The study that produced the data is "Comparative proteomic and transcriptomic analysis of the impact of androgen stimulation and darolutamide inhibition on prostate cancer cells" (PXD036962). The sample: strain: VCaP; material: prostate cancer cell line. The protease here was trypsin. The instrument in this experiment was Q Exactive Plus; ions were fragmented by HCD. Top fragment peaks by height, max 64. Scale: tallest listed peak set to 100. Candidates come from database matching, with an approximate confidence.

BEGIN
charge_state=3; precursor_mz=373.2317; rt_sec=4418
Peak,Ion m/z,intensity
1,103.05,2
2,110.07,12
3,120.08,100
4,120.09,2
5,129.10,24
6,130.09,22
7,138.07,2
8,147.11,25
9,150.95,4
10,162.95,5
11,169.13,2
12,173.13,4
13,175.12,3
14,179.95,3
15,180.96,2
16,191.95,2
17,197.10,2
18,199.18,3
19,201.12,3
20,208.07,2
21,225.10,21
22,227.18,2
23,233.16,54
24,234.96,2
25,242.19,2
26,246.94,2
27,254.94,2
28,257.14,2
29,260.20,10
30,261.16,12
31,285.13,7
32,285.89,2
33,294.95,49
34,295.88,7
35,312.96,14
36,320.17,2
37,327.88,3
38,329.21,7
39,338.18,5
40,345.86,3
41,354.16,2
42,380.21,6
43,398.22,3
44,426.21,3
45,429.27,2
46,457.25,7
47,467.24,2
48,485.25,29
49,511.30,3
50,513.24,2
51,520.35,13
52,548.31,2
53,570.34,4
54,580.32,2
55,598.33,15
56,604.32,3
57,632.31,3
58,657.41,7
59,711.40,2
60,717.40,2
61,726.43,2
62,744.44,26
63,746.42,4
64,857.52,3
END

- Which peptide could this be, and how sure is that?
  {"LFISHFLLK": 0.99}

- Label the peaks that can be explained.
  imm F 120.08
a2 233.16
int FISH 485.25
y6 744.44
y1 147.11
y1-H2O 129.10
y1-NH3 130.09
int SH 225.10
b5 598.33
y4 520.35
imm H 110.07
b2 261.16
y2 260.20
int HF 285.13
y5 657.41
y5++ 329.21
int ISH 338.18
a5 570.34
int IS-CO 173.13
int HFLL 511.30
int HFL 398.22
int IS 201.12
int LL-CO 199.18
y7 857.52
b5-H2O 580.32
int SH-CO 197.10
y7++ 429.27
int ISH-H2O 320.17
int HF-CO 257.14
int LL 227.18
y2-H2O 242.19
y6-H2O 726.43

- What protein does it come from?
  Nucleolar MIF4G domain-containing protein 1 (NOM1, Q5C9Z4), residues 819 to 827.